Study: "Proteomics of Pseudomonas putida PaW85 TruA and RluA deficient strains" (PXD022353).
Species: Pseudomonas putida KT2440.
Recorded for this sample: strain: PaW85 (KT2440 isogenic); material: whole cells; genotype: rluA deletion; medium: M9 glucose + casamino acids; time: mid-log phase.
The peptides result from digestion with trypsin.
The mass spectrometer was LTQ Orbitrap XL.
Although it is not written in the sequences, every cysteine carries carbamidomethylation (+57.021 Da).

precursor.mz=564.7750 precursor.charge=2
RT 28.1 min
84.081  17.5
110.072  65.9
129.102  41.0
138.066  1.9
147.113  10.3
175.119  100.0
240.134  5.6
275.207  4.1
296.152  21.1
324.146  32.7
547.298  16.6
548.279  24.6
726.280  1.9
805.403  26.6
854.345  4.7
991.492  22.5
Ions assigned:
* 147.11 = y1 +K
* 275.21 = y2 +K
* 805.40 = y7
* 991.49 = y8 +W
* 324.15 = b2 +HW
* 726.28 = b6
* 854.35 = b7 +Q
* 129.10 = y1-H2O
* 296.15 = a2
* 84.08 = immonium K-NH3
* 110.07 = immonium H
Match: HWSDAEQKK
Confidence: 99%
Elemental formula: C49H73N15O16 | Theoretical neutral mass: 1127.5360 Da | Intensity explained: 63% | Bond coverage: 5 of 8 | Taxon: Pseudomonas putida